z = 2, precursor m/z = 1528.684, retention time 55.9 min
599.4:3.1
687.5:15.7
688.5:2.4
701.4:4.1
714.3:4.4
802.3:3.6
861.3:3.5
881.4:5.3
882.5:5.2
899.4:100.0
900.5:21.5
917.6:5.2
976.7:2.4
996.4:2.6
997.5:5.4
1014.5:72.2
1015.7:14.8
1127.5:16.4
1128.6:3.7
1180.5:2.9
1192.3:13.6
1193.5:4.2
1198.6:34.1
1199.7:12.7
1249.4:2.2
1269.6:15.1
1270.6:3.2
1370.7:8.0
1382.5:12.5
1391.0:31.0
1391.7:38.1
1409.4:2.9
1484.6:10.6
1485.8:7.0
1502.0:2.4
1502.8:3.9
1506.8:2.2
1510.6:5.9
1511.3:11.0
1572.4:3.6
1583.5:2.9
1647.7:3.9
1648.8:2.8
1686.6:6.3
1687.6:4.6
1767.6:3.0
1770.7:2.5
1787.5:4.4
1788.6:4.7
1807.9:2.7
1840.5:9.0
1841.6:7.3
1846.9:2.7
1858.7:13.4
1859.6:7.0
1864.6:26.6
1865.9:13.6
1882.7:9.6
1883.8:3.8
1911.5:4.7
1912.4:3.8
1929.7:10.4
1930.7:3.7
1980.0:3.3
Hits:
1. FQPILDFDTDGC(cam)YNTAAIDPDGNTNPGK (confidence 99%)
Mods: carbamidomethylation on C12
Calculated mass: 3055.3505 Da
Share of listed intensity explained: 71%
Precursor neutral mass: 3055.353 Da
Residues the ladder does not order: F1-Q2, P3-L5, D8-D10, D21-K28
Annotated peaks: 802.3 y8 | 899.4 y9 | 1014.5 y10 | 1127.5 y11 | 1198.6 y12 | 1269.6 y13 | 1370.7 y14 | 1484.6 y15 | 1647.7 y16 | 1807.9 y17 | 1864.6 y18 | 1391.0 y26^2 | 599.4 b5 | 714.3 b6 | 861.3 b7 | 1192.3 b10 | 1249.4 b11 | 1686.6 b14 | 1858.7 b16 | 1929.7 b17 | 881.4 y9-18 | 996.4 y10-18 | 1180.5 y12-18 | 1846.9 y18-18 | 1770.7 b15-17 | 900.5 y9 13C | 1015.7 y10 13C | 1128.6 y11 13C | 1193.5 b10 13C | 1199.7 y12 13C | 1270.6 y13 13C | 1485.8 y15 13C | 1648.8 y16 13C | 1687.6 b14 13C | 1859.6 b16 13C | 1930.7 b17 13C

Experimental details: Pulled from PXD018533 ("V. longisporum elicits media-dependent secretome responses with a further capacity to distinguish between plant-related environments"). The sample comes from Verticillium longisporum. Conditions of this sample: strain: Vl43; material: culture supernatant (exoproteome); medium: simulated xylem medium; time: 4 days in test medium after 4 days pre-culture. The proteins had been digested by trypsin. Fragmentation: CID; instrument: LTQ Orbitrap Velos. MS2 resolution: low (0.5 m/z tolerance).